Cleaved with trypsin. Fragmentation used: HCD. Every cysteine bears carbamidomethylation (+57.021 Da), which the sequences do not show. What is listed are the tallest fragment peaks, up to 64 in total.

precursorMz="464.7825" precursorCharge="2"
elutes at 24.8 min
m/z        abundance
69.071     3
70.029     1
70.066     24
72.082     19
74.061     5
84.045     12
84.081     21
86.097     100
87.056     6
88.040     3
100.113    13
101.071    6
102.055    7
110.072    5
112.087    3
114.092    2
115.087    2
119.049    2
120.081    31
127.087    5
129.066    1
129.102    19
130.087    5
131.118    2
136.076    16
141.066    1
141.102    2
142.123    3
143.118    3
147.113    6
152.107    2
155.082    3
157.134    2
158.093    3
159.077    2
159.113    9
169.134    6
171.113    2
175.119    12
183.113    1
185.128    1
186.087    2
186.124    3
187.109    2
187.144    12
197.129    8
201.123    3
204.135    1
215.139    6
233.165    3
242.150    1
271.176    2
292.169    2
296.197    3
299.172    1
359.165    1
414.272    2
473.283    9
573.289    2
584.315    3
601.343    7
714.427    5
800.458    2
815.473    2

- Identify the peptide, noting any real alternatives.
  LTIQGAGLR
How sure: 0.99
Lower-ranked matches: none

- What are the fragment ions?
  74.061 [imm(T)]; 84.045 [imm(Q-NH3)]; 86.097 [imm(L/I)]; 101.071 [imm(Q)]; 112.087 [imm(R-NH3)]; 158.093 [y1-NH3]; 175.119 [y1]; 186.087 [int(GAG)]; 187.144 [a2]; 197.129 [b2-H2O]; 215.139 [b2]; 242.150 [int(AGL)]; 271.176 [y2-NH3]; 299.172 [int(IQG)]; 473.283 [y5]; 584.315 [y6-NH3]; 601.343 [y6]; 714.427 [y7]; 815.473 [y8]

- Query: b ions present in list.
  b2.

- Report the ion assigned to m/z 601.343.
  Peak m/z 601.343 -> y6: the last 6 residues (QGAGLR), charge 1+.